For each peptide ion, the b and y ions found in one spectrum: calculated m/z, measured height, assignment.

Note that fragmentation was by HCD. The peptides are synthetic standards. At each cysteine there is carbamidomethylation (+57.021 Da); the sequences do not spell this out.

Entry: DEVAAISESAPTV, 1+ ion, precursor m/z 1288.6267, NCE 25
(245.077) 2 b2
(316.187) 45 y3
(344.145) 9 b3
(387.224) 6 y4
(415.182) 18 b4
(474.256) 2 y5
(486.219) 94 b5
(599.304) 100 b6
(603.298) 3 y6
(686.336) 25 b7
(690.330) 12 y7
(803.415) 3 y8
(815.378) 17 b8
(902.410) 19 b9
(973.447) 11 b10

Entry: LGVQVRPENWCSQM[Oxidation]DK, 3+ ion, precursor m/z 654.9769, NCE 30
(147.113) 9 y1
(171.113) 22 b2
(262.140) 7 y2
(270.181) 11 b3
(327.208) 3 b6^2+
(392.652) 3 y6^2+
(398.240) 8 b4
(409.175) 8 y3
(485.691) 3 y7^2+
(537.234) 3 y4
(624.266) 24 y5
(653.409) 5 b6
(733.811) 25 y11^2+
(783.345) 55 y12^2+
(847.375) 88 y13^2+
(851.395) 4 b14^2+
(879.505) 3 b8
(896.909) 22 y14^2+
(908.909) 2 b15^2+
(925.420) 100 y15^2+
(970.376) 5 y7
(993.548) 12 b9
(1084.419) 3 y8
(1179.627) 3 b10
(1310.514) 4 y10

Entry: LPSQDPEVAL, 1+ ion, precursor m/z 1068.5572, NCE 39
(203.139) 10 y2
(211.144) 48 b2
(298.176) 41 b3
(302.207) 7 y3
(426.235) 21 b4
(528.303) 21 y5
(541.262) 100 b5
(767.357) 21 b7

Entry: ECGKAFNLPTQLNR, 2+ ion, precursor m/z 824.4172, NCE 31
(175.119) 9 y1
(289.162) 7 y2
(290.081) 12 b2
(347.102) 4 b3
(402.246) 7 y3
(475.197) 4 b4
(530.305) 4 y4
(546.234) 15 b5
(631.352) 8 y5
(651.370) 6 y11^2+
(679.881) 10 y12^2+
(693.302) 7 b6
(728.405) 100 y6
(759.896) 9 y13^2+
(841.489) 26 y7
(920.429) 8 b8
(955.532) 36 y8
(1102.600) 46 y9
(1173.637) 50 y10
(1301.732) 2 y11
(1358.754) 7 y12

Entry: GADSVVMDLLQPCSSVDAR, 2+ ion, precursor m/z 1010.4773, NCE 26
(175.119) 1 y1
(246.156) 6 y2
(331.125) 1 b4
(361.183) 3 y3
(430.193) 7 b5
(460.251) 1 y4
(529.262) 7 b6
(547.283) 2 y5
(634.315) 2 y6
(660.302) 4 b7
(775.329) 5 b8
(794.346) 2 y7
(888.413) 16 b9
(891.399) 100 y8
(1001.497) 20 b10
(1019.457) 32 y9
(1129.556) 11 b11
(1132.542) 17 y10
(1245.626) 6 y11
(1360.653) 9 y12
(1491.693) 10 y13
(1590.761) 5 y14

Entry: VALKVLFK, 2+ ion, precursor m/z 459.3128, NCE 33
(147.113) 57 y1
(171.113) 70 b2
(284.197) 9 b3
(294.181) 49 y2
(317.718) 13 y5^2+
(374.260) 41 y6^2+
(407.265) 48 y3
(409.779) 100 y7^2+
(412.292) 33 b4
(506.334) 66 y4
(511.360) 19 b5
(624.444) 18 b6
(634.429) 75 y5
(747.513) 80 y6
(771.513) 6 b7
(818.550) 62 y7

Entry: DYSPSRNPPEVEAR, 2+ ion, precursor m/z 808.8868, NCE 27
(246.156) 33 y2
(751.373) 100 y13^2+
(797.415) 11 y7
(1371.618) 22 b12

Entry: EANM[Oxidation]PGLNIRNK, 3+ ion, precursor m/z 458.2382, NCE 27
(147.113) 2 y1
(201.087) 2 b2
(315.130) 1 b3
(322.696) 2 y5^2+
(379.238) 2 y6^2+
(407.748) 7 y7^2+
(417.257) 2 y3
(456.275) 100 y8^2+
(529.792) 9 y9^2+
(586.814) 7 y10^2+
(622.332) 2 y11^2+
(644.384) 4 y5
(757.468) 1 y6
(814.489) 3 y7
(911.542) 5 y8

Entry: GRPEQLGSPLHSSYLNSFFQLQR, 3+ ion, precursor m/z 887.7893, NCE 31
(175.119) 18 y1
(214.130) 11 b2
(284.646) 4 b5^2+
(303.178) 8 y2
(413.214) 7 b8^2+
(416.262) 7 y3
(440.225) 4 b4
(461.741) 7 b9^2+
(544.320) 11 y4
(568.284) 8 b5
(586.812) 50 b11^2+
(630.328) 40 b12^2+
(673.844) 20 b13^2+
(681.368) 7 b6
(691.389) 17 y5
(738.389) 10 b7
(755.376) 18 b14^2+
(811.918) 11 b15^2+
(813.905) 18 y13^2+
(825.421) 40 b8
(838.457) 19 y6
(868.939) 14 b16^2+
(912.455) 9 b17^2+
(922.474) 6 b9
(925.489) 31 y7
(1035.558) 100 b10
(1039.532) 73 y8
(1059.524) 8 b19^2+
(1152.616) 54 y9
(1172.617) 12 b11
(1224.619) 5 y21^2+
(1315.679) 27 y10
(1402.711) 41 y11
(1489.743) 59 y12
(1626.802) 7 y13

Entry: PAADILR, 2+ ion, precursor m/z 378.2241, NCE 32
(169.097) 21 b2
(175.119) 22 y1
(288.203) 4 y2
(355.161) 2 b4
(401.287) 2 y3
(468.245) 4 b5
(587.351) 54 y5
(658.388) 100 y6

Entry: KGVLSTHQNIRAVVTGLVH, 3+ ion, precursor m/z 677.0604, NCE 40
(156.077) 100 y1
(186.124) 3 b2
(255.145) 12 y2
(285.192) 6 b3
(398.276) 4 b4
(526.298) 1 y5
(617.854) 2 b11^2+
(653.373) 3 b12^2+
(653.883) 2 y12^2+
(702.907) 5 b13^2+
(723.415) 2 b7
(752.441) 2 b14^2+
(831.476) 7 b16^2+
(888.018) 3 b17^2+